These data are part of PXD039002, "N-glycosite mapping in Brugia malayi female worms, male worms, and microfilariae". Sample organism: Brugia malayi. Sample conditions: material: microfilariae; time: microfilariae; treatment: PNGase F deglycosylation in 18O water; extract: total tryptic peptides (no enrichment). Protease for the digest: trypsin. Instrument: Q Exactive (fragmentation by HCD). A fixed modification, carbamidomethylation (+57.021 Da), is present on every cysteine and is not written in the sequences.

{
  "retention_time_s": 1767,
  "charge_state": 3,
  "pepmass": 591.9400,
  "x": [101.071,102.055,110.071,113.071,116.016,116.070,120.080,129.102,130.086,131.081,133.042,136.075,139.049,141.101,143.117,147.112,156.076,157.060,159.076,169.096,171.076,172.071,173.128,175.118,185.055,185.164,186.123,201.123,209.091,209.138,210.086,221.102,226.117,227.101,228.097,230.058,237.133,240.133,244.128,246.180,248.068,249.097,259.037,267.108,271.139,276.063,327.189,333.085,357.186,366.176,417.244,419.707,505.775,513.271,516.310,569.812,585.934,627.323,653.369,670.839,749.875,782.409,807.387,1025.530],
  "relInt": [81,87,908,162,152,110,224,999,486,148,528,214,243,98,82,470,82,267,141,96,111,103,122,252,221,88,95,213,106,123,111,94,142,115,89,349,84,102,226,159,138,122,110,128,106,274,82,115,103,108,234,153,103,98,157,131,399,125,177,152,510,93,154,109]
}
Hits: {"CDGTSDIDKEHVGNVK": 0.99}
Calculated mass: 1772.7999 Da | Intensity explained: 64% | Bonds covered: 13 of 15 | Source protein: Bm4435 (Bm4435, A0A4E9EYK4) | Protein positions: 239-254 | Measured neutral mass: 1772.798 Da | Residues the ladder does not order: D8-K9, G13-N14
Peak assignments: y1-18 129.102 | imm(H) 110.071 | a1 133.042 | y14(2+) 749.875 | y1-17 130.086 | y1 147.112 | precursor-18(3+) 585.934 | b2 276.063 | y4 417.244 | DK internal 244.128 | y6 653.369 | y2 246.180 | y5 516.310 | y15(2+) 807.387 | y12(2+) 670.839 | GT-28 internal 131.081 | GT internal 159.076 | a2 248.068 | y10(2+) 569.812 | EH internal 267.108 | y11(2+) 627.323 | HV-28 internal 209.138 | EH-18 internal 249.097 | b3 333.085 | y9 1025.530 | EHV internal 366.176 | VGN internal 271.139 | GN internal 172.071 | y9(2+) 513.271 | y7 782.409 | imm(E) 102.055 | HV internal 237.133 | y6(2+) 327.189